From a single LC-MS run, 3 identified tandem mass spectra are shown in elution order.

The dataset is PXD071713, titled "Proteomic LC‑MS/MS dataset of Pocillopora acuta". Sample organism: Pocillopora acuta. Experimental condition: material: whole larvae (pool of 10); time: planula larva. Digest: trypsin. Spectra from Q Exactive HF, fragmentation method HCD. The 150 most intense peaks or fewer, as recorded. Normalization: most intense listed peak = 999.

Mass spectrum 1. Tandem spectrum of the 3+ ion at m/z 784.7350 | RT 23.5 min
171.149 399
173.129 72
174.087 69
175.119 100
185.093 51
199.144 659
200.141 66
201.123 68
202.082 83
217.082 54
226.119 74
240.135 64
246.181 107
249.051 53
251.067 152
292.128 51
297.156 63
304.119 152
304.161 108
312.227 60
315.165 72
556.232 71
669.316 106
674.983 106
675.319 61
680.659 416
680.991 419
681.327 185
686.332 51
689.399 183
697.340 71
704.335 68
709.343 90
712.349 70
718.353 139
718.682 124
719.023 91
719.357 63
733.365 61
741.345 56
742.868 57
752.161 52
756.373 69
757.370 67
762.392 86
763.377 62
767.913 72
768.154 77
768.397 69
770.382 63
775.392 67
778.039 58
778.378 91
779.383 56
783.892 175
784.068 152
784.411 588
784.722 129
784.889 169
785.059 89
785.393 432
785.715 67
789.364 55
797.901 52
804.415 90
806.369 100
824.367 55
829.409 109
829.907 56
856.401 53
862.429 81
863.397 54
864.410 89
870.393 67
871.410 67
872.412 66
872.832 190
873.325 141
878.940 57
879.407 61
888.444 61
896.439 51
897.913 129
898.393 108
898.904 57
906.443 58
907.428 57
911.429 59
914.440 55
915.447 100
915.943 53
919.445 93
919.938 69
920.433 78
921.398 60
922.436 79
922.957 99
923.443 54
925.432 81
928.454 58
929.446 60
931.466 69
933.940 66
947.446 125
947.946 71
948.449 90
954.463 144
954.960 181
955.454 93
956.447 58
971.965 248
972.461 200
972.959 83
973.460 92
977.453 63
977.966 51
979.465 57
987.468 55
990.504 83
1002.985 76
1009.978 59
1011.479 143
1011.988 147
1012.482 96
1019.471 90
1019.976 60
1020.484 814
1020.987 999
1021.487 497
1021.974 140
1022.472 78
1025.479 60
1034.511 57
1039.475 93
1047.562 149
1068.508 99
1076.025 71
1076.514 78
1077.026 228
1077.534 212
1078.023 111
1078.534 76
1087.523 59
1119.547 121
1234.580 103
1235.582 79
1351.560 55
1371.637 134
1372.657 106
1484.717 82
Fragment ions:
- 246.181: y2 +VK
- 689.399: y6
- 804.415: y7 +D
- 990.504: y9 +SV
- 1119.547: y10 +E
- 1234.580: y11 +D
- 1371.637: y12 +H
- 686.332: y12²⁺
- 1484.717: y13 +I
- 742.868: y13²⁺
- 864.410: y15²⁺ +QD
- 928.454: y16²⁺ +Q
- 971.965: y17²⁺ +S
- 1020.484: y18²⁺ +P
- 680.659: y18³⁺
- 1077.026: y19²⁺ +L
- 718.353: y19³⁺
- 199.144: b2 +VV
- 312.227: b3 +L
- 919.445: y16-H2O²⁺
- 1011.479: y18-H2O²⁺
- 1068.508: y19-NH3²⁺
- 171.149: a2
- 778.378: precursor-H2O³⁺
- 556.232: internal PSQQD
- 669.316: internal PSQQDI
- 680.991: y18³⁺ M+1
- 681.327: y18³⁺ M+2
- 718.682: y19³⁺ M+1
- 719.023: y19³⁺ M+2
- 719.357: y19³⁺ M+3
- 972.461: y17²⁺ M+1
- 972.959: y17²⁺ M+2
- 973.460: y17²⁺ M+3
- 1011.988: y18-H2O²⁺ M+1
- 1012.482: y18-H2O²⁺ M+2
- 1020.987: y18²⁺ M+1
- 1021.487: y18²⁺ M+2
- 1077.534: y19²⁺ M+1
- 1235.582: y11 M+1
Possible peptides:
1. VVLPSQQDIHDESVDSRAEVK selected as M+1	very high

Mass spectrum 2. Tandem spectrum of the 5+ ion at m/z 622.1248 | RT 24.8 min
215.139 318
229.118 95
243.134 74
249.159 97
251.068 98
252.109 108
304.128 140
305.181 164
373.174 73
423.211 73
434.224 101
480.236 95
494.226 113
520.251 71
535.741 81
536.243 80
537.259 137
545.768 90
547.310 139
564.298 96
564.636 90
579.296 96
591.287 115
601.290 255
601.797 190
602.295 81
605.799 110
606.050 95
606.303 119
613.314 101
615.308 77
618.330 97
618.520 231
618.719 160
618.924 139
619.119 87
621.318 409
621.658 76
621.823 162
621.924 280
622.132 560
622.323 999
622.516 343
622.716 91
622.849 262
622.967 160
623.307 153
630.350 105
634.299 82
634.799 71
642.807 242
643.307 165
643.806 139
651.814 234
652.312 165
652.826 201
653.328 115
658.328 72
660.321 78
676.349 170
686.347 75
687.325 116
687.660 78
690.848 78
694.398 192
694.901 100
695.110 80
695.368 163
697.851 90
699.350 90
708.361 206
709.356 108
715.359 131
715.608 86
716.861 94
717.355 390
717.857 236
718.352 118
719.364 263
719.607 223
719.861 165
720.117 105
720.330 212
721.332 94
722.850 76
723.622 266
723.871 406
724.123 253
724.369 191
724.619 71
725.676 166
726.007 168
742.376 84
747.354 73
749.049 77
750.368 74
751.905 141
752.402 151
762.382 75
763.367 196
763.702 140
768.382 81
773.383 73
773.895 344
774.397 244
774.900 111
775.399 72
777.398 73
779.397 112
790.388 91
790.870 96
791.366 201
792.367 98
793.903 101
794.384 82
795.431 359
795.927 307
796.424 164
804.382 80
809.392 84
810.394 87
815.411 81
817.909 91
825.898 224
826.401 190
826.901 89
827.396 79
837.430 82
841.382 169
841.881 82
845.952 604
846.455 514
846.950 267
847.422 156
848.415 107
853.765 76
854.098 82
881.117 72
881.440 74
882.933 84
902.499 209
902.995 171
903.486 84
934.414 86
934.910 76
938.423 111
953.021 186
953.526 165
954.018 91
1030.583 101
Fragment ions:
- 305.181: y3 +SAK
- 434.224: y4 +E
- 547.310: y5 +L
- 676.349: y6 +E
- 630.350: y11²⁺
- 694.398: y12²⁺ +K
- 751.905: y13²⁺ +D
- 795.431: y14²⁺ +S
- 845.952: y15²⁺ +T
- 564.298: y15³⁺
- 902.499: y16²⁺ +L
- 953.021: y17²⁺ +T
- 215.139: b2 +TI
- 708.361: b6
- 423.211: b7²⁺ +H
- 480.236: b8²⁺ +N
- 537.259: b9²⁺ +N
- 601.290: b10²⁺ +Q
- 651.814: b11²⁺ +T
- 853.765: b22³⁺
- 658.328: y6-H2O
- 837.430: y15-NH3²⁺
- 642.807: b11-H2O²⁺
- 699.350: b12-H2O²⁺
- 750.368: b13-NH3²⁺
- 618.330: precursor-H2O⁵⁺
- 618.520: precursor-NH3⁵⁺
- 621.924: precursor⁵⁺
- 564.636: y15³⁺ M+1
- 601.797: b10²⁺ M+1
- 602.295: b10²⁺ M+2
- 618.719: precursor-NH3⁵⁺ M+1
- 618.924: precursor-NH3⁵⁺ M+2
- 619.119: precursor-NH3⁵⁺ M+3
- 643.307: b11-H2O²⁺ M+1
- 643.806: b11-H2O²⁺ M+2
- 652.312: b11²⁺ M+1
- 694.901: y12²⁺ M+1
- 752.402: y13²⁺ M+1
- 795.927: y14²⁺ M+1
- 796.424: y14²⁺ M+2
- 846.455: y15²⁺ M+1
- 846.950: y15²⁺ M+2
- 854.098: b22³⁺ M+1
- 902.995: y16²⁺ M+1
- 953.526: y17²⁺ M+1
Possible peptides:
1. TINHLEHNNQTLTSDKNRLTVELESAK selected as M+1	very high

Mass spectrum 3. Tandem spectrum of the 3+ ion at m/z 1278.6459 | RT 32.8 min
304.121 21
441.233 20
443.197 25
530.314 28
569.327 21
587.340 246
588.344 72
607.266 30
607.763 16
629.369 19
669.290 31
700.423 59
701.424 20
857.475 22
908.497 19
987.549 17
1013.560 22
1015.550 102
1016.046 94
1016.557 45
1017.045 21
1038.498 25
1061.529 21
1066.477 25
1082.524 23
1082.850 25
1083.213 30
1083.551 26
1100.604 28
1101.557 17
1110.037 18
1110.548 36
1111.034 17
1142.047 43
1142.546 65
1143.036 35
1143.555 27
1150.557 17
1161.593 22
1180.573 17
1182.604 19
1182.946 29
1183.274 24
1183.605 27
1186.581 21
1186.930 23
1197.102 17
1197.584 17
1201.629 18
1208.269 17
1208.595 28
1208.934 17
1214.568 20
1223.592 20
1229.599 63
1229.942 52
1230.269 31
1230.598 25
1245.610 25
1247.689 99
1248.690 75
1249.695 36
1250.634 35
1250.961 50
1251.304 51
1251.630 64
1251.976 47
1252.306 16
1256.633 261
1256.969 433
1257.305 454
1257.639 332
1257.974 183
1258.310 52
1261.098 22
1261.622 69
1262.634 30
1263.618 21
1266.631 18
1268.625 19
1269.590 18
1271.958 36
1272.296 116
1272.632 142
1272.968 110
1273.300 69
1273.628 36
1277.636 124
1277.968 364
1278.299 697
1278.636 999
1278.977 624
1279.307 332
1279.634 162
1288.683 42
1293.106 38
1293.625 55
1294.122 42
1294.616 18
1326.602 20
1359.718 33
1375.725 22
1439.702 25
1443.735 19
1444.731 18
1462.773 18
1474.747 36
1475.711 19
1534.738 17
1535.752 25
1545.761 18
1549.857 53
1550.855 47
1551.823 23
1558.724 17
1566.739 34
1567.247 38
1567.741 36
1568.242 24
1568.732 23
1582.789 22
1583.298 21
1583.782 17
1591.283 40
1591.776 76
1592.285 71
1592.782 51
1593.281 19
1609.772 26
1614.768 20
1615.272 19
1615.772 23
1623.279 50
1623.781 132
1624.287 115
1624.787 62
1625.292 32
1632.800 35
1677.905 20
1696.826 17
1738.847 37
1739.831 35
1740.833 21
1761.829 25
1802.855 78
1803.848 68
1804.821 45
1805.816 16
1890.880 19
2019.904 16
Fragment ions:
- 587.340: y5
- 700.423: y6 +L
- 987.549: y9 +STV
- 1247.689: y11 +PY
- 1549.857: y14 +SSK
- 1677.905: y15 +K
- 1015.550: y19²⁺
- 1197.102: y22²⁺ +FTD
- 1182.604: y32³⁺
- 443.197: b4
- 669.290: b6 +PE
- 1066.477: b10
- 607.266: b11²⁺ +M[+15.9949]
- 1326.602: b12 +I
- 1439.702: b13 +I
- 1802.855: b16 +FTD
- 1142.047: b21²⁺
- 1293.106: b24²⁺ +SSK
- 1566.739: b29²⁺
- 1623.279: b30²⁺ +L
- 569.327: y5-H2O
- 1614.768: b30-NH3²⁺
- 1038.498: a10
- 1256.633: precursor-CH4SO³⁺
- 1271.958: precursor-H2O³⁺
- 1272.296: precursor-NH3³⁺
- 1277.968: precursor³⁺
- 441.233: internal PTLE
- 588.344: y5 M+1
- 607.763: b11²⁺ M+1
- 701.424: y6 M+1
- 1016.046: y19²⁺ M+1
- 1016.557: y19²⁺ M+2
- 1142.546: b21²⁺ M+1
- 1182.946: y32³⁺ M+1
- 1183.274: y32³⁺ M+2
- 1183.605: y32³⁺ M+3
- 1248.690: y11 M+1
- 1249.695: y11 M+2
- 1256.969: precursor-CH4SO³⁺ M+1
- 1257.305: precursor-CH4SO³⁺ M+2
- 1257.639: precursor-CH4SO³⁺ M+3
- 1272.632: precursor-NH3³⁺ M+1
- 1272.968: precursor-NH3³⁺ M+2
- 1273.300: precursor-NH3³⁺ M+3
- 1278.299: precursor³⁺ M+1
- 1278.636: precursor³⁺ M+2
- 1278.977: precursor³⁺ M+3
- 1550.855: y14 M+1
- 1567.247: b29²⁺ M+1
- 1567.741: b29²⁺ M+2
- 1568.242: b29²⁺ M+3
- 1615.272: b30-NH3²⁺ M+1
- 1615.772: b30-NH3²⁺ M+2
- 1623.781: b30²⁺ M+1
- 1624.287: b30²⁺ M+2
- 1624.787: b30²⁺ M+3
- 1803.848: b16 M+1
Possible peptides:
1. NGDRPESPNVM[+15.9949]IIFTDGGTHKSSKPYSTVLPTLEK selected as M+2	high